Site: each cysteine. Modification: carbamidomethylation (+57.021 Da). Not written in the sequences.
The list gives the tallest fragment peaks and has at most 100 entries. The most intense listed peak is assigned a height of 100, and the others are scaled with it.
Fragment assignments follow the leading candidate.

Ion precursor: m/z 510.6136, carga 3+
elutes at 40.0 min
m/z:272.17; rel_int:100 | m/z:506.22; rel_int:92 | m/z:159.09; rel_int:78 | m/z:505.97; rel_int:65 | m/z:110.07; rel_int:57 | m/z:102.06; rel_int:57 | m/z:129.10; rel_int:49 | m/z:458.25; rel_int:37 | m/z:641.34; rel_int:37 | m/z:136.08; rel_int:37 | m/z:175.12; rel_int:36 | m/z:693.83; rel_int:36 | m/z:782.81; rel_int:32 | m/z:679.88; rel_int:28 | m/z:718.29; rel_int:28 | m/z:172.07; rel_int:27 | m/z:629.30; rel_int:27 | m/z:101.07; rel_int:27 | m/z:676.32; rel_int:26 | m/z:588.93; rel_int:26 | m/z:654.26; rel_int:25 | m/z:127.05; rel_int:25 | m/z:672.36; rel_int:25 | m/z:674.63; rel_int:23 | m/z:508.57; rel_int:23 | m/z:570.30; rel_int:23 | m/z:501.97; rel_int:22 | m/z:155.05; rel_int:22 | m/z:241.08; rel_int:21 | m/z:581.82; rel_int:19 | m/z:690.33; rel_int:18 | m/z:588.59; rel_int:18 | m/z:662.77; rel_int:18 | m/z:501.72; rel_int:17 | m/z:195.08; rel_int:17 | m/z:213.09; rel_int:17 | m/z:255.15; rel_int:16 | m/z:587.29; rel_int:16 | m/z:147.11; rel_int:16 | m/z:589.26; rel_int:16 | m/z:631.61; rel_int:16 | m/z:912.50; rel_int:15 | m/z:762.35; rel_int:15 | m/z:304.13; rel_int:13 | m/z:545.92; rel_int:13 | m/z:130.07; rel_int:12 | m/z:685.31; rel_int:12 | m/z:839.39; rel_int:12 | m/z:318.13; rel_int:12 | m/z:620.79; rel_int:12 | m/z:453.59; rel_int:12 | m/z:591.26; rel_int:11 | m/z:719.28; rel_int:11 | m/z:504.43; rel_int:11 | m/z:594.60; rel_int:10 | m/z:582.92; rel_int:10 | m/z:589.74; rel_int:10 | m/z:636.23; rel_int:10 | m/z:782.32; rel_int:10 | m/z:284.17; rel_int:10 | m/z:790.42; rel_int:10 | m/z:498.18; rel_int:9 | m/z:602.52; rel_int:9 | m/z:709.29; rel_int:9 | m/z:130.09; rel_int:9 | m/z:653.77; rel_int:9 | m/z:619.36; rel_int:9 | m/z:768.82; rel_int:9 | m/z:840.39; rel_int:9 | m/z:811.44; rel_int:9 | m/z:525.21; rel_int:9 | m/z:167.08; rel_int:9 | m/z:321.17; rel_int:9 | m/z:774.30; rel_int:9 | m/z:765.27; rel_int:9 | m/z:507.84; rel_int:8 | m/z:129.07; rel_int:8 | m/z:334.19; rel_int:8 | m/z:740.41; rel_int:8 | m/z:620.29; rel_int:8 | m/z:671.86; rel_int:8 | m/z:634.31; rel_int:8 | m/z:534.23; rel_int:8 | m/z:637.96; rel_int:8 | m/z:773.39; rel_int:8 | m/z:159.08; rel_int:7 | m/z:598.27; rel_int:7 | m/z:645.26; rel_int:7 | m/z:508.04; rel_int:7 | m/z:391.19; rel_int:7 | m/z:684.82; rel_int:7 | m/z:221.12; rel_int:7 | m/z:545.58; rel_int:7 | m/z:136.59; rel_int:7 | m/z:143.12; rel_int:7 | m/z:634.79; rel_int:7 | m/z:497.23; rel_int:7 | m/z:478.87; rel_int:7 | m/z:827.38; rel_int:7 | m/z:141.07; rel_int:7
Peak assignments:
| m/z | ion |
|---|---|
| 110.07 | imm(H) |
| 129.10 | y1-18 |
| 130.09 | y1-17 |
| 147.11 | y1 |
| 155.05 | b2-17 |
| 172.07 | b2 |
| 284.17 | y2 |
| 321.17 | y6^2 |
| 453.59 | y13^3 |
| 570.30 | y5 |
| 581.82 | y11^2 |
| 641.34 | y6 |
| 679.88 | y13^2 |
| 740.41 | y7 |
| 773.39 | b8-17 |
| 790.42 | b8 |
| 811.44 | y8 |
| 912.50 | y9 |
First choice: GNPVHLTAVATNAHK, probability 0.99
Modified residues: none
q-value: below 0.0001
Residues the ladder does not order: G1-N2, P3-V4, H5-L6, T11-A13
Likely co-fragmented peptide: HHGTTGVYGIDTDR (3+), giving y1 175.12, y3 391.19, y4 506.22, b6 591.26, y6 676.32, b7 690.33, y7 839.39

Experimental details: Digestion enzyme: trypsin. Fragmentation: HCD; instrument: Orbitrap Exploris 480.